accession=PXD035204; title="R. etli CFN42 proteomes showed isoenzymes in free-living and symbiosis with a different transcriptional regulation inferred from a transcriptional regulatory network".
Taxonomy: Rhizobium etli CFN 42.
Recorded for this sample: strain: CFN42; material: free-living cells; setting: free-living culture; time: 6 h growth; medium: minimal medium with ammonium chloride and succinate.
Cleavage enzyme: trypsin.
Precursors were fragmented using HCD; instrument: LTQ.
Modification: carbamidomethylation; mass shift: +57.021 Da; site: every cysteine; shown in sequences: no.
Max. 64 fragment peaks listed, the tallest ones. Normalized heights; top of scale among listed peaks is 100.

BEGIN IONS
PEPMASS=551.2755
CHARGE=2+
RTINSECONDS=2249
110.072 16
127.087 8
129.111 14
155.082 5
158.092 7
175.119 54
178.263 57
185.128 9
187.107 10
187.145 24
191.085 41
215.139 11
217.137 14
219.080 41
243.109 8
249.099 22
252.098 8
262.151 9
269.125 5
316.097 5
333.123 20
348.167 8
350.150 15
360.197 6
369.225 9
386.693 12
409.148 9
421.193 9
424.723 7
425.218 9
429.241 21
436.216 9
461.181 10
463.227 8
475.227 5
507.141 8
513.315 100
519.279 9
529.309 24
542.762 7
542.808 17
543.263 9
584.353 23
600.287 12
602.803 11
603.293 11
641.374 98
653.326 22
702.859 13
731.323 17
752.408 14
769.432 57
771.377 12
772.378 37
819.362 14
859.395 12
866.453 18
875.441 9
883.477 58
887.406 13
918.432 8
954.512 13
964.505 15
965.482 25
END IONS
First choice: M[Oxidation]ANQGAPQLR, 0.99
Chemical formula: C44H76N16O15S | Error: -2.9 ppm | Bond coverage: 7 of 9 | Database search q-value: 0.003 | From protein: Acyl-CoA dehydrogenase protein (aidB, Q2K9P4) | Protein positions: 65-74 | Taxon: Rhizobium etli
Fragment assignments: y4 at 513.32; y6 at 641.37; y8 at 883.48; y7 at 769.43; y1 at 175.12; a2 at 191.09; b2 at 219.08; y5 at 584.35; b3 at 333.12; y8-NH3 at 866.45; y7-NH3 at 752.41; y9 at 954.51; b4 at 461.18; precursor-NH3^2+ 13C at 543.26; precursor-CH4SO^2+ at 519.28; NQ internal at 243.11; y1-NH3 at 158.09; precursor-NH3^2+ at 542.76; b3-NH3 at 316.10; b2-CH4SO at 155.08; b3-CH4SO at 269.13